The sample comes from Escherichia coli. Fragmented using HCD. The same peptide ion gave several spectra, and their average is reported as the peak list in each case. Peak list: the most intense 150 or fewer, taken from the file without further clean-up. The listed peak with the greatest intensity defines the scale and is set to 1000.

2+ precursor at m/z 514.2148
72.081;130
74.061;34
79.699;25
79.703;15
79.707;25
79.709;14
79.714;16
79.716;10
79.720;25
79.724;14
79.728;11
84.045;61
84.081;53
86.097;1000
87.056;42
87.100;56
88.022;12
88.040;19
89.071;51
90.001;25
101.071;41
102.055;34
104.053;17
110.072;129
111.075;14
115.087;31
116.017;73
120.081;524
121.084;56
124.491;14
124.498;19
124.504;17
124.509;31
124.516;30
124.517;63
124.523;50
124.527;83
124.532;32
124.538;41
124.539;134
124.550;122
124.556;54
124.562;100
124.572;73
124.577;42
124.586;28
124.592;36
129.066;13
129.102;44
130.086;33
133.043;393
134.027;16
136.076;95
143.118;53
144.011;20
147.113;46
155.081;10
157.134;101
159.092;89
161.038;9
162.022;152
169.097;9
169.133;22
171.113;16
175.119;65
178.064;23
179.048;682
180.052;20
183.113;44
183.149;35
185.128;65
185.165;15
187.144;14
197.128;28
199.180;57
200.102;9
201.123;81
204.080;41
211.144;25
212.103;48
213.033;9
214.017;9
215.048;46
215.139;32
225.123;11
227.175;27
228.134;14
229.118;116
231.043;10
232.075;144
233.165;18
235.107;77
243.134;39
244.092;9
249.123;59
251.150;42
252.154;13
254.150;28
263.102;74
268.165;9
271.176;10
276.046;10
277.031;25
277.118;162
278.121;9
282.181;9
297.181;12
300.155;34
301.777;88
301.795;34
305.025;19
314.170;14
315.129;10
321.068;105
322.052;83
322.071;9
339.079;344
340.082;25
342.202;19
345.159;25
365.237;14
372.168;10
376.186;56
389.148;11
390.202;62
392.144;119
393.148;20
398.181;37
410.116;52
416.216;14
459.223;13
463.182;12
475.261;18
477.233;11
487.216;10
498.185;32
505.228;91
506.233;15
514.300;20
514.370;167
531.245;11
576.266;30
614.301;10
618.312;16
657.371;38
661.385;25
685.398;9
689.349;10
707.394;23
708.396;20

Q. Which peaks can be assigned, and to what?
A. 179.048 y1, 339.079 y2, 410.116 y3, 229.118 b2, 376.186 b3, 505.228 b4, 618.312 b5, 689.349 b6, 161.038 y1-H2O, 321.068 y2-H2O, 487.216 b4-H2O, 201.123 a2, 477.233 a4, 314.170 internal-ELA, 345.159 internal-LAC(cam), 390.202 internal-FEL, 392.144 internal-DFE, 84.045 Imm-E-H2O, 86.097 Imm-L/I, 88.040 Imm-D, 102.055 Imm-E, 120.081 Imm-F, 133.043 Imm-C(cam), 87.100 Imm-L/I M+1, 121.084 Imm-F M+1, 180.052 y1 M+1, 322.071 y2-H2O M+1, 340.082 y2 M+1, 393.148 internal-DFE M+1, 506.233 b4 M+1

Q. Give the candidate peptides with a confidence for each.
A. LDFELAC(cam)C(cam) (high, 99%)

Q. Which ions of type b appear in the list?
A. b2, b3, b4, b5 and b6.

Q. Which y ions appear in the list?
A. y1, y2 and y3.

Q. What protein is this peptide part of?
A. Cell division protein ZapD (zapD, P36680), residues 240 to 247.

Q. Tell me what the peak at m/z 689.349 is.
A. Identity of m/z 689.349: b6 - the first 6 residues (LDFELA), charge 1+.